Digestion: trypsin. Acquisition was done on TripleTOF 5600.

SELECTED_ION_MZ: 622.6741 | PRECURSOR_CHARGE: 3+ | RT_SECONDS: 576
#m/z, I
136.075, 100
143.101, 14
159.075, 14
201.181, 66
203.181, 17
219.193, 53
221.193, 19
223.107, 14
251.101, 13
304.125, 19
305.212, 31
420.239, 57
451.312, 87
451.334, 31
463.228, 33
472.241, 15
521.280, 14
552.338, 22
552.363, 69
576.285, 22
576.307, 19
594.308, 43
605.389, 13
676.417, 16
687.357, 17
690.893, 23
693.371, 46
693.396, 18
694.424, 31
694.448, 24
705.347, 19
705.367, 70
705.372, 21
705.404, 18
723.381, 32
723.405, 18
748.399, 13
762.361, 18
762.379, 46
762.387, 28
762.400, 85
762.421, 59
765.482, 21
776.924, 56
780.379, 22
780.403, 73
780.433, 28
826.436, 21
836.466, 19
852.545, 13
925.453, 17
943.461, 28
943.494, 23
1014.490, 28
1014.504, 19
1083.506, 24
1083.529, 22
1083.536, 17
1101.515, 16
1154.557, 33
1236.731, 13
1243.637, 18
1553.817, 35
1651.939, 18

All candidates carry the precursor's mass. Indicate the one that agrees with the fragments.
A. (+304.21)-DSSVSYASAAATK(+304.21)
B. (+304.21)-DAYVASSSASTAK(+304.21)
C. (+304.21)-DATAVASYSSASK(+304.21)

It's A: (+304.21)-DSSVSYASAAATK(+304.21).

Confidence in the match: 99%
Identified fragments: 136.075: imm(Y) | 159.075: int AS | 223.107: int SY-CO | 251.101: int SY | 305.212: tag ion | 420.239: b1 | 451.312: y1 | 552.363: y2 | 576.285: b3-H2O | 594.308: b3 | 605.389: y3-H2O | 676.417: y4-H2O | 693.371: b4 | 694.448: y4 | 762.400: b5-H2O | 765.482: y5 | 780.403: b5 | 925.453: b6-H2O | 943.461: b6 | 1014.504: b7 | 1083.529: b8-H2O | 1101.515: b8 | 1154.557: b9-H2O